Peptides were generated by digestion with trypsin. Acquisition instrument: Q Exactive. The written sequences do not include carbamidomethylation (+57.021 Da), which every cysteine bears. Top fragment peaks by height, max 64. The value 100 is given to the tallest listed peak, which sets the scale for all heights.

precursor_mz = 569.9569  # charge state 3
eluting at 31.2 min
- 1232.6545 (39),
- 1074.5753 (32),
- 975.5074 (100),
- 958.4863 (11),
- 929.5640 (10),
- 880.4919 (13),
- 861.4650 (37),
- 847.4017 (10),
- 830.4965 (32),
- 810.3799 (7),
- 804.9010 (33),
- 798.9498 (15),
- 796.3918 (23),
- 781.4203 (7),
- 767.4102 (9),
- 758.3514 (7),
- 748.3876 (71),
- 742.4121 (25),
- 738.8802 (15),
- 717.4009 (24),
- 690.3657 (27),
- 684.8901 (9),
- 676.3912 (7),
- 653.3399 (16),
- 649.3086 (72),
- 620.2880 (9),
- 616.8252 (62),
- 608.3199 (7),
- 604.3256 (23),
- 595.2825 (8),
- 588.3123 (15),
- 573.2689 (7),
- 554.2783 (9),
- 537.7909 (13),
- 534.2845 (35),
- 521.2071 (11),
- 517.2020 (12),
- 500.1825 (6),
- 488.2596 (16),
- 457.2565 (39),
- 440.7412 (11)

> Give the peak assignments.
| m/z | ion |
|---|---|
| 534.2845 | y_4 |
| 649.3086 | y_5 |
| 748.3876 | y_6 |
| 861.4650 | y_7 |
| 975.5074 | y_8 |
| 488.2596 | y_8^2+ |
| 1074.5753 | y_9 |
| 537.7909 | y_9^2+ |
| 588.3123 | y_10^2+ |
| 1232.6545 | y_11 |
| 616.8252 | y_11^2+ |
| 690.3657 | y_12^2+ |
| 804.9010 | y_14^2+ |
| 847.4017 | b_8 |
| 958.4863 | y_8-17 |
| 608.3199 | y_11-17^2+ |
| 738.8802 | y_13-17^2+ |
| 796.3918 | y_14-17^2+ |

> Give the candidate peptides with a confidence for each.
- VDNFGTVNLVDACRK (confidence 0.99)